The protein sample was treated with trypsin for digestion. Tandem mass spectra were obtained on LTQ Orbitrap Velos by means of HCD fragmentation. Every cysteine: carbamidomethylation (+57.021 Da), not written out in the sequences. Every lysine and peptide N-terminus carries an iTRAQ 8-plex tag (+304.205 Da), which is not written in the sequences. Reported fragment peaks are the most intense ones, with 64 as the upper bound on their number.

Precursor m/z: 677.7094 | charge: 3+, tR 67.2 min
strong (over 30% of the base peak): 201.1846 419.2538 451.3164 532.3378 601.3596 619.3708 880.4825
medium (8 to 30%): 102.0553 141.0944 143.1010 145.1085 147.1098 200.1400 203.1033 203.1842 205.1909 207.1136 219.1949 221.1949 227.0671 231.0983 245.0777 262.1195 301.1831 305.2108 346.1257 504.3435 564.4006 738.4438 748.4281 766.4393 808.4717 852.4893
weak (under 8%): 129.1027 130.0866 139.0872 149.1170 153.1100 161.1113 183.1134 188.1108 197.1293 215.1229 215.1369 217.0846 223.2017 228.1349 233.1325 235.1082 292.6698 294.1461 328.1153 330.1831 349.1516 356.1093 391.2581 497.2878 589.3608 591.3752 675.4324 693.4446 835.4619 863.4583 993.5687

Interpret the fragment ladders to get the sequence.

Precursor (3+) at m/z 677.7094: neutral mass 2030.106 Da.

The y-ion series, read from the C-terminus, with a start of 19.018 (water plus a proton):
y1 451.3164: +432.2986 = K(+304.21)
y2 564.4006: +113.0842 = L/I
y3 693.4446: +129.0440 = E
y4 808.4717: +115.0271 = D
From the last y ion to the intact peptide (MH+): 1222.64 = an unassigned stretch

b ions: N-terminus first, starting mass one proton (1.007):
b1 419.2538: +418.2465 = N with the terminal +304.21
b2 532.3378: +113.0840 = L/I
b3 619.3708: +87.0330 = S
b4 766.4393: +147.0685 = F
b5 880.4825: +114.0432 = N
b6 993.5687: +113.0862 = L/I

Given the precursor mass, the b ion at 993.5687 and the y ion at 808.4717 break bonds that are 230.08 apart: possibly E + T (order not shown)

These steps get as far as NLSFNL(230.08 Da)DELK, leaving the gaps open. L stands for leucine or isoleucine, which have the same mass.

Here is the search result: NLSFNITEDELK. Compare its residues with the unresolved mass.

Gap 230.08 -> TE (230.090)
Its calculated mass is 2030.115 Da, and the precursor gives 2030.106.

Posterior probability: 0.99
Ions assigned: immonium E = 102.0553, int(IT-18) = 197.1293, int(NI-28) = 200.1400, int(TE-28) = 203.1033, int(SF-28) = 207.1136, int(IT) = 215.1369, int(ED-28) = 217.0846, int(ED-18) = 227.0671, int(NI) = 228.1349, int(TE) = 231.0983, int(SF) = 235.1082, int(ED) = 245.0777, int(FN) = 262.1195, intact tag = 305.2108, int(TED-18) = 328.1153, int(TED) = 346.1257, int(SFN) = 349.1516, a(1) = 391.2581, b(1) = 419.2538, y(1) = 451.3164, a(2) = 504.3435, b(2) = 532.3378, y(2) = 564.4006, a(3) = 591.3752, b(3)-18 = 601.3596, b(3) = 619.3708, y(3)-18 = 675.4324, y(3) = 693.4446, a(4) = 738.4438, b(4)-18 = 748.4281, b(4) = 766.4393, y(4) = 808.4717, a(5) = 852.4893, b(5)-17 = 863.4583, b(5) = 880.4825, b(6) = 993.5687